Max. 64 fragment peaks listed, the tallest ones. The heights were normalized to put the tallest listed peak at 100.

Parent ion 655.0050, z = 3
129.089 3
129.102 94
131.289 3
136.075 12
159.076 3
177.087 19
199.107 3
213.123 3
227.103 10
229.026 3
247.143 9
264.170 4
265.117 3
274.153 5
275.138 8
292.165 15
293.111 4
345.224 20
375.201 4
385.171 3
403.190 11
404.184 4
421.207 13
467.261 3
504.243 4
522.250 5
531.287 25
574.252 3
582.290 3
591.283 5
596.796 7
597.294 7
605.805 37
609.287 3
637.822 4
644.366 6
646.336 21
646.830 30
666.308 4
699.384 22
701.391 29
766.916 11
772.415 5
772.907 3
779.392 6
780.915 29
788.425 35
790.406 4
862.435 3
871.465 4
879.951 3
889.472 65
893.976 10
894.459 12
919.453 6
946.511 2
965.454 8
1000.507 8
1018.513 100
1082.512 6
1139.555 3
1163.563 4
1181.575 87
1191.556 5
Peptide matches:
1) KGHVLLHRTPEEYPESA (60%)
Measured neutral mass: 1961.993 Da
Annotation:
136.075: immonium Y
159.076: y2-H2O
177.087: y2
385.171: y4-H2O
699.384: b12²⁺
772.415: b13-NH3²⁺
780.915: b13²⁺
893.976: b15²⁺

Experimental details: The sample was prepared from Homo sapiens. Proteolysis: Lys-N. Spectra were acquired by HCD fragmentation; the instrument was Orbitrap Eclipse.